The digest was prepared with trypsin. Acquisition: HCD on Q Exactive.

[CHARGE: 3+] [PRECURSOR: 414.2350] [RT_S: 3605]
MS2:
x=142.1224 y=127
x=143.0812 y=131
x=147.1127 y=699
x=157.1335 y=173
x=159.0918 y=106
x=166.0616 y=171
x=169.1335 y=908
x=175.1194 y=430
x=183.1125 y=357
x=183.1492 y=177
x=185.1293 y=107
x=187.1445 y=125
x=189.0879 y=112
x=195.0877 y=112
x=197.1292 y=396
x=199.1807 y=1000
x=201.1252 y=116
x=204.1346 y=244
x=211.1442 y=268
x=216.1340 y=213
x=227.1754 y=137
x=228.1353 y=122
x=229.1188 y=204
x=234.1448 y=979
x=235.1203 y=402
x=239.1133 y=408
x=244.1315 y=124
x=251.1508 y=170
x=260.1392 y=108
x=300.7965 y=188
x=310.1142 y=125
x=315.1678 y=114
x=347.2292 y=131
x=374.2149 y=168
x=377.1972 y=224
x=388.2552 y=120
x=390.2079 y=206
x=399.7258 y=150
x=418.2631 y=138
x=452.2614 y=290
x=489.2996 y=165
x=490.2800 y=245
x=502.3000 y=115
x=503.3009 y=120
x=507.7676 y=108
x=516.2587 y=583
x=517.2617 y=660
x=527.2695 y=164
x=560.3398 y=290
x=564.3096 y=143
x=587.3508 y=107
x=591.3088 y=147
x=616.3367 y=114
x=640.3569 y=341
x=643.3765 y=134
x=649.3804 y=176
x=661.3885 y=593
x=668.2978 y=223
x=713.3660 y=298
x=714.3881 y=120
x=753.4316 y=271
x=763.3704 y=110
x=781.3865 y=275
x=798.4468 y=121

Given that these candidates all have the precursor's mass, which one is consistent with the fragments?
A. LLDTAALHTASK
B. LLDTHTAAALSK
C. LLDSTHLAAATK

B; LLDTHTAAALSK.

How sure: almost certain
Explained peaks: y_1 (147.1127), a_2 (199.1807), y_4-NH3++ (201.1252), y_2-H2O (216.1340), b_2 (227.1754), y_2 (234.1448), internal-TAA (244.1315), internal-TAAA (315.1678), y_3 (347.2292), y_8++ (399.7258), y_4 (418.2631), y_5 (489.2996), y_10++ (507.7676), y_6 (560.3398), y_11++ (564.3096), y_7-H2O (643.3765), y_7 (661.3885), y_8 (798.4468)